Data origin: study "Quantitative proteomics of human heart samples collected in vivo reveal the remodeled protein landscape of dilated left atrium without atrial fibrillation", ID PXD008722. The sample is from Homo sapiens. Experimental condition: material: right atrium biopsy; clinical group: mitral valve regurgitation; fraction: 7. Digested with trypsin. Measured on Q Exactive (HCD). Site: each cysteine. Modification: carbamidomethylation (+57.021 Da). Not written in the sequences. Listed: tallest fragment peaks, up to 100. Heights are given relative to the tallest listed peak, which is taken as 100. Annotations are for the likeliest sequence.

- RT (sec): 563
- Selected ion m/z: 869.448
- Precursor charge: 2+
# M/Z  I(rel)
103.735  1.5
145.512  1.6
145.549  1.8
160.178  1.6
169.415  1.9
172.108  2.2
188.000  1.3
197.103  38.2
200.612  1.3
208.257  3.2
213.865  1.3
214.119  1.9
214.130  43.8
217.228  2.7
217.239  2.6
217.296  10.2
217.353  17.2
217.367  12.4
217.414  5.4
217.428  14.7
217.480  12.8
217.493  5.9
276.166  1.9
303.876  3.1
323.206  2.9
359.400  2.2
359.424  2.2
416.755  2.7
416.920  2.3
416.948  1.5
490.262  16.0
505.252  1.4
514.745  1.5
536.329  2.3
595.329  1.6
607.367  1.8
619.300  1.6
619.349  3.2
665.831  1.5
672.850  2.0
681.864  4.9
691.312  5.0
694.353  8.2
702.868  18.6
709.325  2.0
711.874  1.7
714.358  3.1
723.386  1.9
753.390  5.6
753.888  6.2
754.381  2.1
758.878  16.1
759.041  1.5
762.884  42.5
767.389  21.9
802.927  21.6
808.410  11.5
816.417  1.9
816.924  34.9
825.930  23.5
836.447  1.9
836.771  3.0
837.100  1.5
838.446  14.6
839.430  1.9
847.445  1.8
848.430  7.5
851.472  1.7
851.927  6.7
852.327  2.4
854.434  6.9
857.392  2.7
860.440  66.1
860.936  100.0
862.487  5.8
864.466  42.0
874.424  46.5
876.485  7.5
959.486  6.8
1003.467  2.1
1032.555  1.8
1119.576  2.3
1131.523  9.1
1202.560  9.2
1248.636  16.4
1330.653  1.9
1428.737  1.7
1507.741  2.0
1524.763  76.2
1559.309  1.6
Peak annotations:
mz,ion
197.103,b_2-NH3
214.130,b_2
323.206,internal PPK
490.262,y_4
536.329,b_5
607.367,b_6
619.300,y_5
665.831,y_13 2+
694.353,b_14-NH3 2+
702.868,b_14 2+
714.358,y_14 2+
758.878,b_15-NH3 2+
762.884,y_15 2+
767.389,b_15 2+
808.410,b_16-NH3 2+
816.924,b_16 2+
847.445,b_9-NH3
857.392,y_8-NH3
860.440,precursor-H2O 2+
860.936,precursor-NH3 2+
864.466,b_9
874.424,y_8
1003.467,y_9
1032.555,b_11
1131.523,y_11
1202.560,y_12
1248.636,b_13
1330.653,y_13
1507.741,y_15-NH3
1524.763,y_15
Sequence: GRPPKAGAEPASEREVS
Conf.: near certain
Formula: C72H120N24O26
Monoisotopic mass: 1736.8806 Da
Share of listed intensity explained: 70%
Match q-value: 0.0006
Order not shown by the fragments: G1-R2, G7-A8, P10-A11